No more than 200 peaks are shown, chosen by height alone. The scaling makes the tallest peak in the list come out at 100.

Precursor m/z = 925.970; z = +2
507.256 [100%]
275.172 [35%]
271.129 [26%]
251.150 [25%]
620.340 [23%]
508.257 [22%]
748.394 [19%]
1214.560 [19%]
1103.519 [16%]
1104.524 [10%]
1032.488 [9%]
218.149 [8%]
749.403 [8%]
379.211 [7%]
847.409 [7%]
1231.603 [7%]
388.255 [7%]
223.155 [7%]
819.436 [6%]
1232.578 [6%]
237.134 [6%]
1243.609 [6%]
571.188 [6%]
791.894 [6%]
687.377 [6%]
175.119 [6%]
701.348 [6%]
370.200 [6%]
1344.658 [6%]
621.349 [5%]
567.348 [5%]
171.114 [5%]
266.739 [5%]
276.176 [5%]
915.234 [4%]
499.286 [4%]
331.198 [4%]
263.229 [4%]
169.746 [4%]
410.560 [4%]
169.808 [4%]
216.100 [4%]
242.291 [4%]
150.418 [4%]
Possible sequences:
- (+27.99)-EIVHIQAGQC(+57.02)GNQIGAK (45%)
- (+27.99)-EIVHLQAGQC(+57.02)GNQIGAK (45%)
Leucine and isoleucine cannot be told apart here.
Measured neutral mass: 1849.925 Da
Peak labels for the leading candidate: 171.11 (int(IG)), 218.15 (y2), 223.16 (int(HI-CO)), 237.13 (int(VH)), 251.15 (int(HI)), 271.13 (b2), 275.17 (y3), 276.18 (y3 M+1), 370.20 (b3), 379.21 (int(HIQ)), 388.26 (y4), 499.29 (y5-NH3), 507.26 (b4), 508.26 (b4 M+1), 620.34 (b5), 621.35 (b5 M+1), 687.38 (y7), 748.39 (b6), 749.40 (b6 M+1), 819.44 (b7), 847.41 (y8), 1032.49 (y10), 1103.52 (y11), 1104.52 (y11 M+1), 1214.56 (y12-NH3), 1344.66 (y13)

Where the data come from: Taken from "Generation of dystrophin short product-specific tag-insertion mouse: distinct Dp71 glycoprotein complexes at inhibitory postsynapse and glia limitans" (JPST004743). The sample comes from Mus musculus. Peptides were produced with trypsin as the protease. Acquisition: HCD on Q Exactive.